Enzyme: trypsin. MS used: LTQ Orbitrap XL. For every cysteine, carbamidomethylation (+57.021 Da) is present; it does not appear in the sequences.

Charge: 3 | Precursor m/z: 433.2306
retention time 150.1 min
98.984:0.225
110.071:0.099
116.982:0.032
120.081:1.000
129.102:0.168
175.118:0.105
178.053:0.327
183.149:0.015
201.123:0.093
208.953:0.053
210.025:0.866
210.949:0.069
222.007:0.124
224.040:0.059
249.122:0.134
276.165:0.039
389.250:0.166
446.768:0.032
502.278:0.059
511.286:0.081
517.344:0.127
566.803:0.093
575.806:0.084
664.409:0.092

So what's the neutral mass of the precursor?
1296.670 Da, the result of (m/z minus 1.00728) times 3.

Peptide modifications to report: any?
No reportable modification.

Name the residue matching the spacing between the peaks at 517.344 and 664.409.
Between the peaks lies a gap of 147.065, matching phenylalanine (F), for which the residue mass is 147.068.

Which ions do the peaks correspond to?
imm(F) 120.081; y1+ 175.118; a2+ 249.122; y2+ 276.165; y3+ 389.250; y7++ 446.768; y8-H2O++ 502.278; y8++ 511.286; y4+ 517.344; y9-H2O++ 566.803; y9++ 575.806; y5+ 664.409

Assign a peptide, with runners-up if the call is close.
FEEDLFKITR [99%]